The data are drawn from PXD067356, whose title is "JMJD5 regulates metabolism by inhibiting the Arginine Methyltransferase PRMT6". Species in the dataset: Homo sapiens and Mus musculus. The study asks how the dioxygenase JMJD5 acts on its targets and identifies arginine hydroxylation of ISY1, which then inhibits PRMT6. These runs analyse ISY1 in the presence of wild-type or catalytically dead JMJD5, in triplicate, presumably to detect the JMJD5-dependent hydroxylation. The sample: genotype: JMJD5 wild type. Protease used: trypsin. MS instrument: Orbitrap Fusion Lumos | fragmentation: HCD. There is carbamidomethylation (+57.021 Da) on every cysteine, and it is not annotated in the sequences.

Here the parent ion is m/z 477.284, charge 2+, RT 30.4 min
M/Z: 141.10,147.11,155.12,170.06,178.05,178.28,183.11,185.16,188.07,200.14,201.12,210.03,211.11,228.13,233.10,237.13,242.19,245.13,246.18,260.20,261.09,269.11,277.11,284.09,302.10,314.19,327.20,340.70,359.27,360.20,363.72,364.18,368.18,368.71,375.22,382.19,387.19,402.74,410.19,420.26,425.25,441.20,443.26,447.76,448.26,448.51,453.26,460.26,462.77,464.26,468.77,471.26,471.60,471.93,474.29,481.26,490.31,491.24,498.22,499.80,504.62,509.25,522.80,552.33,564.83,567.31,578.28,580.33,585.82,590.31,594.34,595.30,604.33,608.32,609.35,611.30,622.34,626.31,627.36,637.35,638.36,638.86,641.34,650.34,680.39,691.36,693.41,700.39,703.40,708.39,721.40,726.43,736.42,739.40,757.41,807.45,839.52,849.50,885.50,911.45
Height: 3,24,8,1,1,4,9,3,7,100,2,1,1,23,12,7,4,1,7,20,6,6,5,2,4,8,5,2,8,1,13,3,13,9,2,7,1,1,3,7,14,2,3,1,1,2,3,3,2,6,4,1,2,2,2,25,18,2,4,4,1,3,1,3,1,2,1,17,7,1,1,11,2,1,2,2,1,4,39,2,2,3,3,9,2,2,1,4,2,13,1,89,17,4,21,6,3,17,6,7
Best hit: NIVHMLVK - 0.99
Mods: none | Share of listed intensity explained: 59% | Backbone bonds with an ion: 7 of 7 | Measured neutral mass: 952.553 Da | Order not shown by the fragments: none
Matched peaks: 147.11 [y1], 200.14 [a2], 211.11 [b2-NH3], 228.13 [b2], 237.13 [int VH], 245.13 [int ML], 246.18 [y2], 269.11 [int HM], 314.19 [y5^2+], 327.20 [b3], 359.27 [y3], 363.72 [y6^2+], 368.18 [int VHM], 382.19 [int HML], 420.26 [y7^2+], 464.26 [b4], 468.77 [precursor-NH3^2+], 481.26 [int IVHM], 490.31 [y4], 567.31 [a5], 578.28 [b5-NH3], 595.30 [b5], 627.36 [y5], 680.39 [a6], 691.36 [b6-NH3], 708.39 [b6], 726.43 [y6], 807.45 [b7], 839.52 [y7]
Looks chimeric with: MEGDLKGPEVDIK (3+, m/z 477.58): 260.20 [y2], 261.09 [b2], 375.22 [y3], 474.29 [y4], 700.39 [y6], 757.41 [y7], 885.50 [y8]